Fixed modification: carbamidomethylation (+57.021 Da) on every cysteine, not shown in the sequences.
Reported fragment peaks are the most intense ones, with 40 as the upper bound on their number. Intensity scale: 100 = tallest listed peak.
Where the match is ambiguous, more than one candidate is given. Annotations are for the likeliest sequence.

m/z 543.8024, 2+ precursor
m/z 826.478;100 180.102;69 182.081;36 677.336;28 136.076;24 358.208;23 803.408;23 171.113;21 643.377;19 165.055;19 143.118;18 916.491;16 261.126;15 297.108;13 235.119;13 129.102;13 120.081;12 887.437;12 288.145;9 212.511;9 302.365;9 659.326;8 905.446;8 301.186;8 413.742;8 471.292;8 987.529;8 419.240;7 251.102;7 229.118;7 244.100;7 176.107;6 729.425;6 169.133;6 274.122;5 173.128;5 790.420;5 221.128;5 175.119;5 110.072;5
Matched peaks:
mz,ion
301.186,y3 +PGK
358.208,y4 +G
471.292,y5 +I
643.377,y7 +TA
803.408,y8 +C
916.491,y9 +L
987.529,y10 +A
171.113,b2 +VA
129.102,y1-H2O
143.118,a2
First choice: VALCTAIGPGK
Match confidence: almost certain
Molecular formula: C47H83N13O14S; Calculated mass: 1085.5903 Da; Explained intensity: 25%; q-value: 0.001; Observed mass: 1085.590 Da; Termini: one end was not made by the enzyme; Residues the ladder does not order: T5-A6, P9-K11

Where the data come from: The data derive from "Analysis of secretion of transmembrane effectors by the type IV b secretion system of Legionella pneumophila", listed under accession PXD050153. Derived from Legionella pneumophila. The enzyme used for digestion was trypsin. Which instrument and fragmentation? Q Exactive and HCD.